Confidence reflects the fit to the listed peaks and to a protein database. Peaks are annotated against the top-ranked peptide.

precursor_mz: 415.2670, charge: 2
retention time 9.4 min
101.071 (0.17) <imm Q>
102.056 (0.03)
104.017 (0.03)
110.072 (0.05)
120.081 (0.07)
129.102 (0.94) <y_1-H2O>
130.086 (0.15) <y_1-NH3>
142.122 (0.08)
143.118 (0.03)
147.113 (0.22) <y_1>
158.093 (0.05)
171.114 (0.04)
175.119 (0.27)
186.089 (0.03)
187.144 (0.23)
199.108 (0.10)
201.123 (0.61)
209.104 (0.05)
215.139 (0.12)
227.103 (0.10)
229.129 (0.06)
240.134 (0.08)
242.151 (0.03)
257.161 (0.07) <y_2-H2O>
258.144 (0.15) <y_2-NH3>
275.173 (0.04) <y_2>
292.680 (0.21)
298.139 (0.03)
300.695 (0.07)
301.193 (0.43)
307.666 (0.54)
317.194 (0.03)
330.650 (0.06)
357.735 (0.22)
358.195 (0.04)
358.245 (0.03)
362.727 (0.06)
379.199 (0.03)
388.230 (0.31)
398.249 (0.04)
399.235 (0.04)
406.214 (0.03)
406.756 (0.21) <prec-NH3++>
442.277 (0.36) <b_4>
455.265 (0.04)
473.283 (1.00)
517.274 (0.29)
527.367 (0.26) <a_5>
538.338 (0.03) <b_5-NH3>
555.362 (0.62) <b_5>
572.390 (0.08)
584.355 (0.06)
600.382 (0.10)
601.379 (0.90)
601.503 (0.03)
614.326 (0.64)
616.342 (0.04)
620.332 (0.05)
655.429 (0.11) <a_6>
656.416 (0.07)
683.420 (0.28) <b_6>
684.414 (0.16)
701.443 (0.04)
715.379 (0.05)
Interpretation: RLTALQK
P(correct): 75%
Other contenders: another sequence or form [25%]
Neutral mass: 828.519 Da
Looks chimeric with: ITPEAAAR/2 at m/z 414.73, with y_1 (175.119); b_2 (215.139); y_3 (317.194); y_4 (388.230); y_5 (517.274); y_6 (614.326); y_7 (715.379)

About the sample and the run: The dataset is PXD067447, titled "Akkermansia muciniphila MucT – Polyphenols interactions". The sample originates from Akkermansia muciniphila ATCC BAA-835. Experimental condition: strain: MucT (ATCC BAA-835); material: cells; medium: basal medium; treatment: vehicle control; time: 12 h. The protease used was trypsin. The spectra come from Orbitrap Exploris 480, and fragmentation was by HCD.